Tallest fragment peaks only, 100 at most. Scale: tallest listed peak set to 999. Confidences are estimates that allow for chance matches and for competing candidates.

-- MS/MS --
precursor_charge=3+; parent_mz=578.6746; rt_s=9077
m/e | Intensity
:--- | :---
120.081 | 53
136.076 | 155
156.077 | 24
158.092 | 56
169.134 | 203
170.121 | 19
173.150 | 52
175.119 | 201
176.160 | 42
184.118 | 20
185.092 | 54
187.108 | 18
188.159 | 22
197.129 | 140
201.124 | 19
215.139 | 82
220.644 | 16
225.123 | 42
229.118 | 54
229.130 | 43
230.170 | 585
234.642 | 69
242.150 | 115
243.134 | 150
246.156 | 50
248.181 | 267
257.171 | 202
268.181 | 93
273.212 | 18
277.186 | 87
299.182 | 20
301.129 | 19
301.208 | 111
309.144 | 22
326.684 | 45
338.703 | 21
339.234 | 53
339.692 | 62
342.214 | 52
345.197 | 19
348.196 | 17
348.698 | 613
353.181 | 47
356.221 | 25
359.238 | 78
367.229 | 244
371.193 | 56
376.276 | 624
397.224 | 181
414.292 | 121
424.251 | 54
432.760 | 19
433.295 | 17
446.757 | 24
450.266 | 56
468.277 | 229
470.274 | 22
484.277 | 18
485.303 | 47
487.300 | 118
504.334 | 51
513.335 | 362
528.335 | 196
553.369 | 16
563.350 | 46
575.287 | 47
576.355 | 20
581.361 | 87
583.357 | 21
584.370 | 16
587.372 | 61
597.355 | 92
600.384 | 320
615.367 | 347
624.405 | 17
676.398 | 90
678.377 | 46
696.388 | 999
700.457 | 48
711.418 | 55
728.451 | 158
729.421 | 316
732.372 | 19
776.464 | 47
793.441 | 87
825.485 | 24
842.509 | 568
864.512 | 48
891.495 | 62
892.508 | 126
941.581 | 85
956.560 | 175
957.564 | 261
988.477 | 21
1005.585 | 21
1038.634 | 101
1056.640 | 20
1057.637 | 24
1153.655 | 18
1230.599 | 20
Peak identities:
ion	m/z
y1+	175.119
y2+	246.156
y3+	359.238
y4+	487.300
y5+	600.384
y6+	729.421
y7+	842.509
y8+	941.581
y9+	1038.634
y10+	1153.655
b1+	367.229
b1++	184.118
b2+	468.277
b2++	234.642
b3+	581.361
b4+	696.388
b4++	348.698
b5+	793.441
b5++	397.224
b6+	892.508
b6++	446.757
b7+	1005.585
y1-NH3+	158.092
y2-NH3+	229.130
y3-NH3+	342.214
y4-NH3+	470.274
y5-NH3+	583.357
y6-H2O+	711.418
y7-NH3+	825.485
b2-H2O+	450.266
b3-H2O+	563.350
b4-H2O+	678.377
b4-H2O++	339.692
a1+	339.234
a3+	553.369
a6+	864.512
int PV-CO	169.134
int PV	197.129
int LD-CO	201.124
int TL	215.139
int LE-H2O	225.123
int LD	229.118
int LQ	242.150
int LE	243.134
int ELQ-H2O	353.181
int LEL	356.221
int ELQ	371.193
int LELQ	484.277
tag ion	230.170
Proposed sequence: (tmt)-HTLDPVLELQLAR
Chance of being right: 0.99
PTMs: a TMT 6/10/11-plex tag on the N-terminus | Formula: C75[13C]4H133N20[15N]O22 | Precursor error: -1.1 ppm | Matched intensity: 60% | Backbone bonds with an ion: 12 of 12 | Residues the ladder does not order: none

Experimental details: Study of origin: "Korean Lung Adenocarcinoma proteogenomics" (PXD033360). The sample is from Homo sapiens. Sample details: material: lung tissue; clinical group: never-smoker lung adenocarcinoma without EGFR or ALK alteration; extract: tryptic peptides, high-pH reversed-phase fraction, global proteome; fraction: 17. Proteolytic enzyme: trypsin. For these measurements the instrument was Q Exactive and fragmentation was done by HCD.